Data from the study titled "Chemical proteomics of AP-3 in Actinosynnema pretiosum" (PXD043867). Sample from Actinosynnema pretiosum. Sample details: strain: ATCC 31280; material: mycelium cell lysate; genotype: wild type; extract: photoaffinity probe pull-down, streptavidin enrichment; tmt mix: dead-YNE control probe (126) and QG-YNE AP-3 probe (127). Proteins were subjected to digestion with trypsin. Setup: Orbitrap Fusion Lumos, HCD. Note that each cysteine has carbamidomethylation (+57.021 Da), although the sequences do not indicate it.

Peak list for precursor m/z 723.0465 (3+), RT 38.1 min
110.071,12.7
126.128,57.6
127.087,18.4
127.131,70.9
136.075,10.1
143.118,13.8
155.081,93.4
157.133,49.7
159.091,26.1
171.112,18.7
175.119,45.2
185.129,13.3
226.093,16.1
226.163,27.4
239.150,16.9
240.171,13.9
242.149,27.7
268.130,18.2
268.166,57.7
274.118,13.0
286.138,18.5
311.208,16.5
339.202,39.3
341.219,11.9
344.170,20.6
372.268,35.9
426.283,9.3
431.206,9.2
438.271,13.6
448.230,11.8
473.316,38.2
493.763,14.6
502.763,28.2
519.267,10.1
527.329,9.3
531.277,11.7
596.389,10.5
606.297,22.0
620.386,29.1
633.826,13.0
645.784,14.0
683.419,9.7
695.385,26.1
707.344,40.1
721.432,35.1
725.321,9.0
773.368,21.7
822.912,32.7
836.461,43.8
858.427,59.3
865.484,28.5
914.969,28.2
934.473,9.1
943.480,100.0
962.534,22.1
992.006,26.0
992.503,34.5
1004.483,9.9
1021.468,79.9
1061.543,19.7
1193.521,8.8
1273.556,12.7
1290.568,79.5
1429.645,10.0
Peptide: AIPGLAVVRPGDANETSASWR
Chance of being right: 99%
Modifications: none
Error: -0.2 ppm
Bonds covered: 14 of 20
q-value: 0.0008
Source protein: Transketolase (KCV87_29525, A0AA45R7L6)
Order taken from the database: A1-I2, V8-R9, G11-D12, A13-E15, S19-W20
Labelled peaks: 175.119 y1, 448.230 y3, 519.267 y4, 606.297 y5, 707.344 y6, 1021.468 y9, 1193.521 y11, 1290.568 y12, 645.784 y12(2+), 773.368 y14(2+), 822.912 y15(2+), 858.427 y16(2+), 914.969 y17(2+), 943.480 y18(2+), 992.006 y19(2+), 185.129 b2, 339.202 b4, 344.170 y2-NH3, 431.206 y3-NH3, 1273.556 y12-NH3, 1429.645 y13-NH3, 934.473 y18-H2O(2+), 157.133 a2, 311.208 a4, 127.087 internal PG-CO, 143.118 internal GL-CO, 155.081 internal PG, 171.112 internal GL, 242.149 internal GLA, 268.166 internal IPG, 274.118 internal SW, 341.219 internal GLAV, 426.283 internal AVVR, 438.271 internal PGLAV, 159.091 immonium W, 992.503 y19(2+) M+1